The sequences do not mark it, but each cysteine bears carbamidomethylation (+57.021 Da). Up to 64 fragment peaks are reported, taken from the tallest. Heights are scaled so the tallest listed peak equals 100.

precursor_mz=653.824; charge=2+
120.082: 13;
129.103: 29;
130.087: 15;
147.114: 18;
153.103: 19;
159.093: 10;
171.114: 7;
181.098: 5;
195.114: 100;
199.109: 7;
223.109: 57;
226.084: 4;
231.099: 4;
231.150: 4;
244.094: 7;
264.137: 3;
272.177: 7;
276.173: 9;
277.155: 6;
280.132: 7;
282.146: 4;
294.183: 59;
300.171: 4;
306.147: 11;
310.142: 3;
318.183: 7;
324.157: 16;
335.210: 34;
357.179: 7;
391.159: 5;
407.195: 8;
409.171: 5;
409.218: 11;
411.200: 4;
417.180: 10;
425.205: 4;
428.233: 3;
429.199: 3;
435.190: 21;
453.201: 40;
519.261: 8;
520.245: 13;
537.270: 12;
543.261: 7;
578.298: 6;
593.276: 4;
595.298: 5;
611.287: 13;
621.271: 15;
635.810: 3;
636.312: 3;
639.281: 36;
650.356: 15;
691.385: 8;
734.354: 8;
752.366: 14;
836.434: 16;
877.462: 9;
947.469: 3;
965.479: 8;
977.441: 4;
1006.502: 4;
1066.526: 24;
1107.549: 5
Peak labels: 147.114 y1 | 294.183 y2 | 537.270 y4 | 650.356 y5 | 836.434 y6 | 965.479 y7 | 1066.526 y8 | 129.103 y1-H2O | 130.087 y1-NH3 | 276.173 y2-H2O | 277.155 y2-NH3 | 519.261 y4-H2O | 520.245 y4-NH3 | 947.469 y7-H2O | 223.109 b2-H2O | 324.157 b3-H2O | 453.201 b4-H2O | 639.281 b5-H2O | 752.366 b6-H2O | 171.114 internal-PT-CO | 181.098 internal-PT-H2O | 199.109 internal-PT | 231.099 internal-TE | 244.094 internal-QD | 272.177 internal-WI-CO | 300.171 internal-WI | 357.179 internal-IQD | 417.180 internal-TEW | 428.233 internal-WIQ | 543.261 internal-WIQD | 120.082 Imm-F | 159.093 Imm-W
Best hit: (ac)-TPTEWIQDFK
Estimated probability: 99%
Other candidates: none in contention
Modifications: acetylation on the N-terminus
Elemental formula: C61H87N13O19
Bond coverage: 7 of 9
From protein: Acyl-coenzyme A thioesterase THEM4 (THEM4, Q5T1C6)
Protein positions: 82-91
Observed mass: 1305.633 Da
Order taken from the database: T1-P2, Q7-D8

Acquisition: The sample under study is from Homo sapiens. Cleavage enzyme: trypsin. MS/MS fragmentation: HCD.